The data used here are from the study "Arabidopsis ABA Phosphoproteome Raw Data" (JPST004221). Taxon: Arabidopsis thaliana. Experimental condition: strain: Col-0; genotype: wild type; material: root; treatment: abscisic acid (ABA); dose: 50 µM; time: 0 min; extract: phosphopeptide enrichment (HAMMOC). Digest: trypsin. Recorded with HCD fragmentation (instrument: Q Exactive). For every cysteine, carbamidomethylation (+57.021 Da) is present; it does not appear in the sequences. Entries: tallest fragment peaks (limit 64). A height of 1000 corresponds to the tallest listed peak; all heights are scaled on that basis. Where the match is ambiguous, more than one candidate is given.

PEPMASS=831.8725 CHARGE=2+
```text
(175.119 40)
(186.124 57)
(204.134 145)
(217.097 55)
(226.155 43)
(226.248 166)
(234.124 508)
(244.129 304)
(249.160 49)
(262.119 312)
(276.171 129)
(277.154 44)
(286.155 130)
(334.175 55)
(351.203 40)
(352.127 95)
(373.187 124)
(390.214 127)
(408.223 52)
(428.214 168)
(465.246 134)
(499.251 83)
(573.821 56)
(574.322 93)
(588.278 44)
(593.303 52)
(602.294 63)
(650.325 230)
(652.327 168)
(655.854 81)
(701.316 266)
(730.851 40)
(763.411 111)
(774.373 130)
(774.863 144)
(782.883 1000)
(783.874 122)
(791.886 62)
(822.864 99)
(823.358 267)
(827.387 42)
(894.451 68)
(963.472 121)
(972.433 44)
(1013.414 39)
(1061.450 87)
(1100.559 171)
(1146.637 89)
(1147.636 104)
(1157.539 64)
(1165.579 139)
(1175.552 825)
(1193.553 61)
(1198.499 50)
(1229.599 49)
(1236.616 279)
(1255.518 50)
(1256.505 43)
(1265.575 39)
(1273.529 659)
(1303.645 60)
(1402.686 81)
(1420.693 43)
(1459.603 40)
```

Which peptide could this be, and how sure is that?
NFKPDS[Phospho]MLGQGGFGK - 0.99

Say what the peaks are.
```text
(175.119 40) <unknown>
(186.124 57) <y(2)-H2O+>
(204.134 145) <y(2)+>
(217.097 55) <unknown>
(226.155 43) <int. KP>
(226.248 166) <unknown>
(234.124 508) <a(2)+>
(244.129 304) <unknown>
(249.160 49) <unknown>
(262.119 312) <b(2)+>
(276.171 129) <int. FK>
(277.154 44) <unknown>
(286.155 130) <unknown>
(334.175 55) <y(3)-NH3+>
(351.203 40) <y(3)+>
(352.127 95) <unknown>
(373.187 124) <b(3)-NH3+>
(390.214 127) <b(3)+>
(408.223 52) <y(4)+>
(428.214 168) <unknown>
(465.246 134) <y(5)+>
(499.251 83) <unknown>
(573.821 56) <unknown>
(574.322 93) <unknown>
(588.278 44) <y(12)-H3PO4++>
(593.303 52) <y(6)+>
(602.294 63) <b(5)+>
(650.325 230) <y(7)+>
(652.327 168) <y(13)-H3PO4++>
(655.854 81) <unknown>
(701.316 266) <y(13)++>
(730.851 40) <unknown>
(763.411 111) <y(8)+>
(774.373 130) <unknown>
(774.863 144) <unknown>
(782.883 1000) <parent-H3PO4++>
(783.874 122) <unknown>
(791.886 62) <unknown>
(822.864 99) <parent-H2O++>
(823.358 267) <parent-NH3++>
(827.387 42) <unknown>
(894.451 68) <y(9)+>
(963.472 121) <y(10)-H3PO4+>
(972.433 44) <unknown>
(1013.414 39) <b(8)+>
(1061.450 87) <y(10)+>
(1100.559 171) <unknown>
(1146.637 89) <unknown>
(1147.636 104) <unknown>
(1157.539 64) <b(11)-H3PO4+>
(1165.579 139) <unknown>
(1175.552 825) <y(12)-H3PO4+>
(1193.553 61) <unknown>
(1198.499 50) <b(10)+>
(1229.599 49) <unknown>
(1236.616 279) <unknown>
(1255.518 50) <b(11)+>
(1256.505 43) <y(12)-NH3+>
(1265.575 39) <unknown>
(1273.529 659) <y(12)+>
(1303.645 60) <y(13)-H3PO4+>
(1402.686 81) <unknown>
(1420.693 43) <unknown>
(1459.603 40) <b(13)+>
```

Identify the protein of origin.
Probable serine/threonine-protein kinase CST (CST, P27450), residues 85 to 99 (other genes whose proteins hold it: 1).

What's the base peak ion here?
What appears at m/z 782.883 is parent-H3PO4++, namely the whole peptide after loss of phosphoric acid.